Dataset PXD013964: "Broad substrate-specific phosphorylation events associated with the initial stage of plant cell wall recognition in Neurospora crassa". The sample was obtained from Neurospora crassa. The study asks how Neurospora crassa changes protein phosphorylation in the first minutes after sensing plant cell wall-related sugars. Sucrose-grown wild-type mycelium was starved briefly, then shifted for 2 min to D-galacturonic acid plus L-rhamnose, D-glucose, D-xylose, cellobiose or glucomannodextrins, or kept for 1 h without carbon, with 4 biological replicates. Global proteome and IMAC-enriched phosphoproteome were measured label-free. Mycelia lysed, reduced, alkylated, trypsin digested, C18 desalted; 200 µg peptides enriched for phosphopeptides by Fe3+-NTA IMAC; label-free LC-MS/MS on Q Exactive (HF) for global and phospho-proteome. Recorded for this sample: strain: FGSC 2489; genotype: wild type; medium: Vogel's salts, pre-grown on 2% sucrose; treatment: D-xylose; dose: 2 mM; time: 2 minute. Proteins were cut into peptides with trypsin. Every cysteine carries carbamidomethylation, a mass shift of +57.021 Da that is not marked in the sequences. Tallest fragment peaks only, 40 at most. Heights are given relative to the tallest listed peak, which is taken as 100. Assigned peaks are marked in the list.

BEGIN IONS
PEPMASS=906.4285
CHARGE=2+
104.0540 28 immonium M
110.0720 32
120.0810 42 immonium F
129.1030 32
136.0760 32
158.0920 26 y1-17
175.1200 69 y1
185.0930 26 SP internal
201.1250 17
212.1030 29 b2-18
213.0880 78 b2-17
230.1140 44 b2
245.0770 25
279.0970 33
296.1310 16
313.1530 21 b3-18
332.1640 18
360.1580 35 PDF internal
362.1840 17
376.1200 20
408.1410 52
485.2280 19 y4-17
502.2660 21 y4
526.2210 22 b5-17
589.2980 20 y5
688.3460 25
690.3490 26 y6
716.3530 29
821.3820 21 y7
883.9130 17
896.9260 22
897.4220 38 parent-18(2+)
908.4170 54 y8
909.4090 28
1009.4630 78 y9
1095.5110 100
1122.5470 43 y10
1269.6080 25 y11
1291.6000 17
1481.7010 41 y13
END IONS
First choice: QTTPDFLTSMTSPTER, probability 0.99
Modified residues: none | Molecular formula: C76H122N20O29S | Precursor error: +0.9 ppm | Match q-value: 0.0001 | Order taken from the database: Q1-T2, P4-D5, P13-E15